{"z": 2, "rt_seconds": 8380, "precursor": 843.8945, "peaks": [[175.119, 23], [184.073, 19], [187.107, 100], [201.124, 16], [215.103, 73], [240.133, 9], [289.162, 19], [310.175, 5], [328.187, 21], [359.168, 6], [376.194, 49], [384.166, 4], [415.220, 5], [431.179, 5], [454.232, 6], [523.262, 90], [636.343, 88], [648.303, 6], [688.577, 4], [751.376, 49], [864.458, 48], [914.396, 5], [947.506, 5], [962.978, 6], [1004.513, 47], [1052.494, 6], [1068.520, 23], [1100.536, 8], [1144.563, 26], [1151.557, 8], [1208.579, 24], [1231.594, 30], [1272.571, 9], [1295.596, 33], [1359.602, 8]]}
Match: DVLSGM(ox)GM(ox)LDIFSNR - 99%
Modifications: oxidation on M6 and oxidation on M8
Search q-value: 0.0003
Residues the ladder does not order: D1-V2, G5-M6, G7-M8
Peak assignments: y1 = 175.119, a2 = 187.107, internal LS = 201.124, b2 = 215.103, y2 = 289.162, b3-18 = 310.175, b3 = 328.187, y3-17 = 359.168, y3 = 376.194, b4 = 415.220, b5-18 = 454.232, y4 = 523.262, y5 = 636.343, y6 = 751.376, y7 = 864.458, y9-64 = 1004.513, y9 = 1068.520, b11-64 = 1100.536, y10-64 = 1151.557, y11-64 = 1208.579, y11 = 1272.571, y12 = 1359.602

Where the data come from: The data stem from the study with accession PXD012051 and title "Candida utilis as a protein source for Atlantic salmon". Sample species: Salmo salar. Experimental condition: material: blood plasma. The sample was digested using trypsin. Data acquired on Q Exactive.